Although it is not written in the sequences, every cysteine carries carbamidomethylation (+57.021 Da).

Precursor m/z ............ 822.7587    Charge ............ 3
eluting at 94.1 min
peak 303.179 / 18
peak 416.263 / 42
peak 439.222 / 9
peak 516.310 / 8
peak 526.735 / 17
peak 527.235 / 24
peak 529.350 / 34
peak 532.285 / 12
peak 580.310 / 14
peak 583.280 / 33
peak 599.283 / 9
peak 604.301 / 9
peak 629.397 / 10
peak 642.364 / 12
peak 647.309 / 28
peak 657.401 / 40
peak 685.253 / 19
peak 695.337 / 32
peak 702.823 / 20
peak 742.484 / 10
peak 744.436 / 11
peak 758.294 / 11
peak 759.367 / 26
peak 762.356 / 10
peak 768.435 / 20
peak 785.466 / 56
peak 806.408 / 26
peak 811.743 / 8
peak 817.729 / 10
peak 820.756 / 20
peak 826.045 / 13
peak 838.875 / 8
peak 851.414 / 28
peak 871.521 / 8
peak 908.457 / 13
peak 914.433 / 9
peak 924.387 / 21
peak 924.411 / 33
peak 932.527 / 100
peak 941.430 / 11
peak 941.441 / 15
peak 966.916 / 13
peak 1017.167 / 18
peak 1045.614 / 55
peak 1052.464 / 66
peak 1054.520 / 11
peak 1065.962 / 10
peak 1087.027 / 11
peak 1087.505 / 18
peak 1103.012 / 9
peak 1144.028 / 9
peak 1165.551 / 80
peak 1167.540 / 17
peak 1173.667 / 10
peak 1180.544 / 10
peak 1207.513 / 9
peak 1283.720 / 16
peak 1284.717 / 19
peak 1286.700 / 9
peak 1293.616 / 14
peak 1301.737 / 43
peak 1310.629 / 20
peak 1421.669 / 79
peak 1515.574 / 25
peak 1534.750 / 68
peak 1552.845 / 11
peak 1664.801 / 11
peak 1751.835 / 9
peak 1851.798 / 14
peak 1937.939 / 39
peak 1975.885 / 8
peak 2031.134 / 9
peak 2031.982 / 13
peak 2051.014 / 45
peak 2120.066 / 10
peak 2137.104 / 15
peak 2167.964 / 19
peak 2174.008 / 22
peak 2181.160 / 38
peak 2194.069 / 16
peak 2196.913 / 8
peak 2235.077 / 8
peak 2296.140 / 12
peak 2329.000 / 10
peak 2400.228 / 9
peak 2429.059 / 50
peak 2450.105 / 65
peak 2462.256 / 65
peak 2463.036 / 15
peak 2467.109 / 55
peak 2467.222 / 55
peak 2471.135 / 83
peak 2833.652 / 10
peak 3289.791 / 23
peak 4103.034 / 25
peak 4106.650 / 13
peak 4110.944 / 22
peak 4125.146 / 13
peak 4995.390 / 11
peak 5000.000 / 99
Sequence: HLSELDDNQIQQLFQQLIQR
Probability correct: 99%
Modified residues: none
Error: -4.9 ppm
Intensity explained: 43%
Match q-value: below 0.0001
Order not fixed by the main ion series: H1-L5, D7-N8, Q19-R20
Annotated peaks: {"y2": 303.179, "y3": 416.263, "b9²⁺": 526.735, "y4": 529.350, "b5": 580.310, "b10²⁺": 583.280, "b11²⁺": 647.309, "y5": 657.401, "b6": 695.337, "b12-NH3²⁺": 702.823, "b13-NH3²⁺": 759.367, "y6-NH3": 768.435, "y6": 785.466, "b8": 924.411, "y7": 932.527, "y8": 1045.614, "b9": 1052.464, "b10": 1165.551, "y9": 1173.667, "y10-NH3": 1284.717, "b11": 1293.616, "y10": 1301.737, "b12": 1421.669, "b13": 1534.750, "b14-NH3": 1664.801, "b16": 1937.939, "b17": 2051.014}

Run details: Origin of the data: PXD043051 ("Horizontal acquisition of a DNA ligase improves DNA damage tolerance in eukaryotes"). The analysed material came from Adineta vaga. The sample: material: whole animal soluble protein extract. Proteins were cut into peptides with trypsin. Acquisition instrument: timsTOF Pro.